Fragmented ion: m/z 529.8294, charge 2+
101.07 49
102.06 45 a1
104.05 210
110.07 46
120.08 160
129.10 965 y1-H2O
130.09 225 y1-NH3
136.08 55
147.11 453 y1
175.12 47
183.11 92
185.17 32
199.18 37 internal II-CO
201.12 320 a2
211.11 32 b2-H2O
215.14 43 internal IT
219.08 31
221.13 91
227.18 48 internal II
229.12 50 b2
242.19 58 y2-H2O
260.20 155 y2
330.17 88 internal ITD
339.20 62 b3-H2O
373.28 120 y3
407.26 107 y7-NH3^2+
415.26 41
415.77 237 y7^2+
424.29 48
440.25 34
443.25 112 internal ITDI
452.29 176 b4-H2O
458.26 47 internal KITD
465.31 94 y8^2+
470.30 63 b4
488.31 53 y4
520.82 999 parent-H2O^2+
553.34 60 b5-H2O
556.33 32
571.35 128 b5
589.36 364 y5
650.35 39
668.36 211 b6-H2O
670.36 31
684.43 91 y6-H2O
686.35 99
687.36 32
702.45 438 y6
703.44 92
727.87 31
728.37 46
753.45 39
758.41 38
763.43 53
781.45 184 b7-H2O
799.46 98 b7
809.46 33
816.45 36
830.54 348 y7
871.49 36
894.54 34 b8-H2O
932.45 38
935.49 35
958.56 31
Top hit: EVKITDIIK
Match confidence: 0.99
Mods: none | Formula: C48H87N11O15 | Explained intensity: 80% | Backbone bonds with an ion: 8 of 8 | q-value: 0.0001 | Protein match: H(2)/formate:CoB-CoM heterodisulfide,ferredoxin reductase subunit C1 (hdrC1, Q6LY39) | Residues: 90-98

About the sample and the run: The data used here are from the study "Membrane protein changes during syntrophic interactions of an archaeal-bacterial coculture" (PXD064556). Species listed for the study: Nitratidesulfovibrio vulgaris str. Hildenborough and Methanococcus maripaludis S2. Sample conditions: treatment: monoculture; material: whole cells; medium: CCMA medium, anaerobic, 37 °C; time: stationary phase. Enzyme used for proteolysis: trypsin. Mass spectrometer: Orbitrap Exploris 480. Fragmentation method: HCD.